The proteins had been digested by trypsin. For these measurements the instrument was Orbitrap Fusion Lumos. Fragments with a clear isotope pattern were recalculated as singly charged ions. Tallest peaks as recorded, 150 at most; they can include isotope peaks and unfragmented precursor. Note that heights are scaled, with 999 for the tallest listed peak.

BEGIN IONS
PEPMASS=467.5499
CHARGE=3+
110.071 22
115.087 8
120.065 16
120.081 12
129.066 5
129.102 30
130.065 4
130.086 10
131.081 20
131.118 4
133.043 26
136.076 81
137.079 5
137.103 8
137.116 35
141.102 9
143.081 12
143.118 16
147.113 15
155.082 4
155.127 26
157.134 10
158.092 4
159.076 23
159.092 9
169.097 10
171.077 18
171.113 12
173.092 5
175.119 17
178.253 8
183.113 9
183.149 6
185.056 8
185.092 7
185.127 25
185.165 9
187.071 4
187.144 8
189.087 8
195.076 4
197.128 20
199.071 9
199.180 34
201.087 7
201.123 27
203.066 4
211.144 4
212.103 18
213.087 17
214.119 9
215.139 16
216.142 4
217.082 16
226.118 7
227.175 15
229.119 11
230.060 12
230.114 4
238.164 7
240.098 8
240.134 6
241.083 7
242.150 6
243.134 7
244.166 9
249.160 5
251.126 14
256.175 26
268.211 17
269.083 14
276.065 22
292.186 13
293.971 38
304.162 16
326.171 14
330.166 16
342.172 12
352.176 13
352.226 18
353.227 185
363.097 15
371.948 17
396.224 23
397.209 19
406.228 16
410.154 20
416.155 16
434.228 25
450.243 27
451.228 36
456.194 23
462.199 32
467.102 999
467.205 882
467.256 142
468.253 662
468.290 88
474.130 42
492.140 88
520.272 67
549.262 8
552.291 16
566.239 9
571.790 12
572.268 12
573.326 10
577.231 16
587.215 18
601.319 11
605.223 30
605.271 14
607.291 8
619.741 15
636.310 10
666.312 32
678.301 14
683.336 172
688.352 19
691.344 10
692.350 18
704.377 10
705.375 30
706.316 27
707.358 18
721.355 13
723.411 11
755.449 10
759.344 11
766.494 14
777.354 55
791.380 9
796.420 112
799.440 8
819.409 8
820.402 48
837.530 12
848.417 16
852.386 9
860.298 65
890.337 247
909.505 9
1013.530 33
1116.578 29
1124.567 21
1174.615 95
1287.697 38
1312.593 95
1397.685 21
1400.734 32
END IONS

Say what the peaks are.
y1 +K[Label:13C(6)15N(2)] = 155.127, y2 +H = 292.186, y3 +N = 406.228, y4 +N = 520.272, y5 +Y = 683.336, y5^2 = 342.172, y6 +L = 796.420, y7 +I = 909.505, b2 +C[Carbamidomethyl]D = 276.065, b3 +S = 363.097, b4 +E = 492.140, b5 +I = 605.223, y1-H2O = 137.116, y5-NH3 = 666.312, b4-H2O = 474.130, b5-H2O = 587.215, a1 = 133.043, a5 = 577.231, internal-SEI = 330.166, H immonium = 110.071, Y immonium = 136.076, Y immonium+i = 137.079

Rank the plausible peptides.
C[Carbamidomethyl]DSEILYNNHK[Label:13C(6)15N(2)]
Confidence: 0.99
Other contenders: n/a